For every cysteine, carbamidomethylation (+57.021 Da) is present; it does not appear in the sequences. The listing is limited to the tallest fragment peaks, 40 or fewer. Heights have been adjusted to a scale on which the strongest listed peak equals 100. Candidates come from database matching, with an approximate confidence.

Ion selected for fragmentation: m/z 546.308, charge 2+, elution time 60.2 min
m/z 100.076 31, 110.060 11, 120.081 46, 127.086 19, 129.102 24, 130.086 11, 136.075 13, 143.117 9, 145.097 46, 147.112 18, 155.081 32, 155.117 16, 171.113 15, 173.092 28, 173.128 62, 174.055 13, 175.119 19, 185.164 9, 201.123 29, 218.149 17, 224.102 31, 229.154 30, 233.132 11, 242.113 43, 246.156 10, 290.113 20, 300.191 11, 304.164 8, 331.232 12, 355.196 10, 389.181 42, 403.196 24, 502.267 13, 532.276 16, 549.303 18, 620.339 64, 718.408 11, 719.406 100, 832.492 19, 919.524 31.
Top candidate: ATSIVAW[+31.9898]LAK (fairly high)
Monoisotopic mass: 1090.6023 Da
Bond coverage: 8 of 9
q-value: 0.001
Source protein: Alpha-2-macroglobulin-like protein 1 (A2ML1, A8K2U0)
Organism: Homo sapiens
Precursor neutral mass: 1090.601 Da
Order taken from the database: A1-T2
Fragment annotation:
m/z 100.076 31 = ?, 110.060 11 = ?, 120.081 46 = ?, 127.086 19 = ?, 129.102 24 = y1-18, 130.086 11 = y1-17, 136.075 13 = ?, 143.117 9 = int VA-28, 145.097 46 = a2, 147.112 18 = y1, 155.081 32 = b2-18, 155.117 16 = ?, 171.113 15 = int VA, 173.092 28 = b2, 173.128 62 = ?, 174.055 13 = ?, 175.119 19 = ?, 185.164 9 = ?, 201.123 29 = y2-17, 218.149 17 = y2, 224.102 31 = ?, 229.154 30 = ?, 233.132 11 = ?, 242.113 43 = b3-18, 246.156 10 = ?, 290.113 20 = int AW[+31.9898], 300.191 11 = int SIV, 304.164 8 = ?, 331.232 12 = y3, 355.196 10 = b4-18, 389.181 42 = int VAW[+31.9898], 403.196 24 = int AW[+31.9898]L, 502.267 13 = int IVAW[+31.9898], 532.276 16 = y4-17, 549.303 18 = y4, 620.339 64 = y5, 718.408 11 = ?, 719.406 100 = y6, 832.492 19 = y7, 919.524 31 = y8.

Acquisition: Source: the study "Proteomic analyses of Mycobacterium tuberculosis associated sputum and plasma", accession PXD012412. Species listed for the study: Mycobacterium tuberculosis and Homo sapiens. Recorded for this sample: extract: FASP tryptic digest. Proteolysis was carried out with trypsin. The measurements used Q Exactive as the mass spectrometer and HCD for fragmentation.